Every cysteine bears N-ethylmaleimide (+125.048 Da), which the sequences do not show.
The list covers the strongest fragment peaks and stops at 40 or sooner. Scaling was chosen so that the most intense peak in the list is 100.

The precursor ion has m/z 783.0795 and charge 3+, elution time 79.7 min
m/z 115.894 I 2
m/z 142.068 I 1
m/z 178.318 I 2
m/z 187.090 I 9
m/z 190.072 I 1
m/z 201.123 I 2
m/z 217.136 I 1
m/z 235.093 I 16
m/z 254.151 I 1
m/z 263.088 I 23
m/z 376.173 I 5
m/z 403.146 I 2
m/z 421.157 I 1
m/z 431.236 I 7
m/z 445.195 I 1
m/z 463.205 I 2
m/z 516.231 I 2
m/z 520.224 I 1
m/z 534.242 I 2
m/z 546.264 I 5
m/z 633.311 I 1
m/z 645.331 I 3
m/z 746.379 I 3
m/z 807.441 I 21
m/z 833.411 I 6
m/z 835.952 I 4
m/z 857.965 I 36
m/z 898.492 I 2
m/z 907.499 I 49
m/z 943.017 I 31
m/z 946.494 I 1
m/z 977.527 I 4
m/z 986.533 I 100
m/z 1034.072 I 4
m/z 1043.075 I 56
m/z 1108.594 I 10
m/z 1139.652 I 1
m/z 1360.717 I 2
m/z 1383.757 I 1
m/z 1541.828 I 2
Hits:
* MMISAVTPRPIGFLSTVDAQGR (prob. 99%)
Formula: C102H171N29O30S2 | Mass error: -0.9 ppm | Bond coverage: 14 of 21 | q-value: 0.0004 | Neutral mass: 2346.217 Da | Order not fixed by the main ion series: P8-R9, P10-F13, A19-R22
Fragment assignments:
m/z 115.894 I 2 ion ?
m/z 142.068 I 1 ion ?
m/z 178.318 I 2 ion ?
m/z 187.090 I 9 ion ?
m/z 190.072 I 1 ion ?
m/z 201.123 I 2 ion internal IS
m/z 217.136 I 1 ion ?
m/z 235.093 I 16 ion a2
m/z 254.151 I 1 ion ?
m/z 263.088 I 23 ion b2
m/z 376.173 I 5 ion b3
m/z 403.146 I 2 ion ?
m/z 421.157 I 1 ion ?
m/z 431.236 I 7 ion y4
m/z 445.195 I 1 ion b4-H2O
m/z 463.205 I 2 ion b4
m/z 516.231 I 2 ion b5-H2O
m/z 520.224 I 1 ion ?
m/z 534.242 I 2 ion b5
m/z 546.264 I 5 ion y5
m/z 633.311 I 1 ion b6
m/z 645.331 I 3 ion y6
m/z 746.379 I 3 ion y7
m/z 807.441 I 21 ion y15^2+
m/z 833.411 I 6 ion y8
m/z 835.952 I 4 ion ?
m/z 857.965 I 36 ion y16^2+
m/z 898.492 I 2 ion y17-H2O^2+
m/z 907.499 I 49 ion y17^2+
m/z 943.017 I 31 ion y18^2+
m/z 946.494 I 1 ion y9
m/z 977.527 I 4 ion y19-H2O^2+
m/z 986.533 I 100 ion y19^2+
m/z 1034.072 I 4 ion y20-H2O^2+
m/z 1043.075 I 56 ion y20^2+
m/z 1108.594 I 10 ion y21^2+
m/z 1139.652 I 1 ion ?
m/z 1360.717 I 2 ion y13
m/z 1383.757 I 1 ion ?
m/z 1541.828 I 2 ion ?

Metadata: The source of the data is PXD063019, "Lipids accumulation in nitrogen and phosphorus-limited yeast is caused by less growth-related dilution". Species listed for the study: Yarrowia lipolytica and Rhodotorula toruloides. Enzymatic digestion was performed using trypsin. The spectra were recorded with HCD fragmentation.